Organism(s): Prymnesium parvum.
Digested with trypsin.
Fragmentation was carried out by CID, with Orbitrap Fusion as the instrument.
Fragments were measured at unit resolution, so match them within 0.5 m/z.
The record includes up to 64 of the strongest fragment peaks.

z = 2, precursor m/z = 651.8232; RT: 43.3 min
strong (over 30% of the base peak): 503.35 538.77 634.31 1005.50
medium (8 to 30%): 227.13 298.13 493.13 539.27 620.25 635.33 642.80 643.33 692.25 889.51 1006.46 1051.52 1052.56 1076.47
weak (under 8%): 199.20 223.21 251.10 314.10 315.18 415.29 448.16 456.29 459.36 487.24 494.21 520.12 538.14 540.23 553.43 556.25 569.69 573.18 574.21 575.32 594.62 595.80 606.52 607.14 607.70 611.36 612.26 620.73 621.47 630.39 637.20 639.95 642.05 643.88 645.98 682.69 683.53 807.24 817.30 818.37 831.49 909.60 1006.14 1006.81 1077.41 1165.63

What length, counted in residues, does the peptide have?
Its length is 12 residues.

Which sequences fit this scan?
LLAPTDAQSC[Carbamidomethyl]RA, probability 0.99

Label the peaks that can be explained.
199.20 a(2), 227.13 b(2), 298.13 b(3), 493.13 y(4), 494.21 y(4) isotope, 503.35 y(9)++, 538.77 y(10)++, 611.36 b(6), 612.26 b(6) isotope, 642.80 p-H2O++, 692.25 y(6), 807.24 y(7), 1005.50 y(9), 1076.47 y(10), 1077.41 y(10) isotope

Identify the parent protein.
SRCR domain-containing protein (AB1Y20_018474, A0AB34JRQ2), residues 566 to 577.

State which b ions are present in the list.
b2, b3 and b6.